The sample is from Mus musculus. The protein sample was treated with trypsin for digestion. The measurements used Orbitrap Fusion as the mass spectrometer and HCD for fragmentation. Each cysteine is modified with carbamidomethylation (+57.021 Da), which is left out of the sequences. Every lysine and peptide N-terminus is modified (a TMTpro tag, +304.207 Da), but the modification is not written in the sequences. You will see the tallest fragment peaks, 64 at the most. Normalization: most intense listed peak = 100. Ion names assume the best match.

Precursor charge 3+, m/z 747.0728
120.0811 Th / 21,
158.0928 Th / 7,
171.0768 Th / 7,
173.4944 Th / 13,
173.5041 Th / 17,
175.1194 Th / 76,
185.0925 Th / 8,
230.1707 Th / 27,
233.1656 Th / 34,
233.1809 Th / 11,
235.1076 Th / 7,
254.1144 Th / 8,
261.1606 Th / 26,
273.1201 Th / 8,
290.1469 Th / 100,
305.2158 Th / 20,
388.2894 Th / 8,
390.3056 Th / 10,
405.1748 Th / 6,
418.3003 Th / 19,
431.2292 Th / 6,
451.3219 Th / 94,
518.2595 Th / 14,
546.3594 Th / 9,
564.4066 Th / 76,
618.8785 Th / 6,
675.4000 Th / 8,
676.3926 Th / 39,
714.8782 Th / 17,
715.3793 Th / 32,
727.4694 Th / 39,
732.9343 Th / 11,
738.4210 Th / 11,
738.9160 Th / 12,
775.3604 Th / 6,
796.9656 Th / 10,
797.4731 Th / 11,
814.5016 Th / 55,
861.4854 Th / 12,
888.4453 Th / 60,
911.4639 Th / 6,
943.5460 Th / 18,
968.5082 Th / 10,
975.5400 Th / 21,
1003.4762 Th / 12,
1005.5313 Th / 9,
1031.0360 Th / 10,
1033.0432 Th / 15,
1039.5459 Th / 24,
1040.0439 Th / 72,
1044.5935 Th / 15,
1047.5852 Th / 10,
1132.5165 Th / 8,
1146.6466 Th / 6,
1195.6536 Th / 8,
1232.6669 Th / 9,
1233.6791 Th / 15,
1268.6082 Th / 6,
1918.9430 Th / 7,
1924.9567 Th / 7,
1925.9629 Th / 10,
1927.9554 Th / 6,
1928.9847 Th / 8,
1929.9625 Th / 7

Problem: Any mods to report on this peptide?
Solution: Yes. Mods: deamidation on N11.

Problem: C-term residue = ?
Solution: Arginine (R)

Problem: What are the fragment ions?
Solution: {"158.0928": "y1-NH3", "175.1194": "y1", "273.1201": "y2-NH3", "290.1469": "y2", "305.2158": "cleaved tag", "390.3056": "a1", "405.1748": "y3", "418.3003": "b1", "518.2595": "y4", "546.3594": "b2", "618.8785": "b5^2+", "675.4000": "b3", "676.3926": "b6^2+", "732.9343": "b7^2+", "775.3604": "y6", "796.9656": "b8^2+", "797.4731": "b8^2+ 13C", "861.4854": "b9^2+", "888.4453": "y7", "911.4639": "y12^2+", "975.5400": "b11^2+", "1003.4762": "y8", "1132.5165": "y9"}

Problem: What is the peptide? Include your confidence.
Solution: LQEKEDLQELN[+0.9840]DR
Chance of being right: 0.99

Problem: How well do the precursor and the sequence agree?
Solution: Referenced to the computed m/z of 747.0736, the error is -1.0 ppm.